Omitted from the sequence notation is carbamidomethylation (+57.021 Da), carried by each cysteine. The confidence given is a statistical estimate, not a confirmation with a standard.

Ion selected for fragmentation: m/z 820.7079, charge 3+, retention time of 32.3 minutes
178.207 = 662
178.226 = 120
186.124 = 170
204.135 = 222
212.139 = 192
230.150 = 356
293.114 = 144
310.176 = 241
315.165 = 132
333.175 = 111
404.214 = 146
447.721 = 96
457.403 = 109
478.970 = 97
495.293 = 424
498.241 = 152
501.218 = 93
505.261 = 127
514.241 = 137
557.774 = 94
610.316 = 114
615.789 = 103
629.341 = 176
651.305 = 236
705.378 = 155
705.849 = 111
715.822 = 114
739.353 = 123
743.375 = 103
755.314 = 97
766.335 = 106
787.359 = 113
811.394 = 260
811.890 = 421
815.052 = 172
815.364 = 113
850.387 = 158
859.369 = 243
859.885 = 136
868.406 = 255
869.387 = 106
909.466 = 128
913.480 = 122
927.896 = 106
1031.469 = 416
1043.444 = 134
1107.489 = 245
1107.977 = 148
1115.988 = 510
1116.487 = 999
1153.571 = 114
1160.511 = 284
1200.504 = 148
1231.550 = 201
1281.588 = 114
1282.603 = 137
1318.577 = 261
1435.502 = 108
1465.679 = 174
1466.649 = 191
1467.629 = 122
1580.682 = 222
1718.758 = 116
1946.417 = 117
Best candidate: TKGTFAHHDFSAEYEEDGKYK
Reliability: 0.99
Formula: C110H154N28O37 | Precursor error: -0.4 ppm | Matched intensity: 44% | Bond coverage: 14 of 20 | Precursor neutral mass: 2459.102 Da | Order not shown by the fragments: T1-K2, G3-A6, G18-K19, Y20-K21
Assigned peaks:
m/z 1116.487: y19 2+ iso1
m/z 1115.988: y19 2+
m/z 495.293: y4
m/z 1031.469: y8
m/z 230.150: b2
m/z 1160.511: y9
m/z 1318.577: y11
m/z 868.406: y7
m/z 859.369: y14 2+
m/z 310.176: y2
m/z 1580.682: y13
m/z 1231.550: y10
m/z 212.139: b2-H2O
m/z 850.387: y7-H2O
m/z 498.241: b9 2+
m/z 1282.603: b12-H2O
m/z 739.353: y6
m/z 610.316: y5
m/z 927.896: y15 2+
m/z 743.375: b7

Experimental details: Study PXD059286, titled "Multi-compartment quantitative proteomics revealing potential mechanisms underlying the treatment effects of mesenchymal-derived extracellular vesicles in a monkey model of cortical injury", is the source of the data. This one is from Macaca mulatta. Experimental condition: material: depleted plasma; health: cortical injury of primary motor cortex; time: 14 days after injury (before second infusion). Protease for the digest: trypsin. The fragmentation method was HCD, and the measurements were made on Orbitrap Fusion Lumos.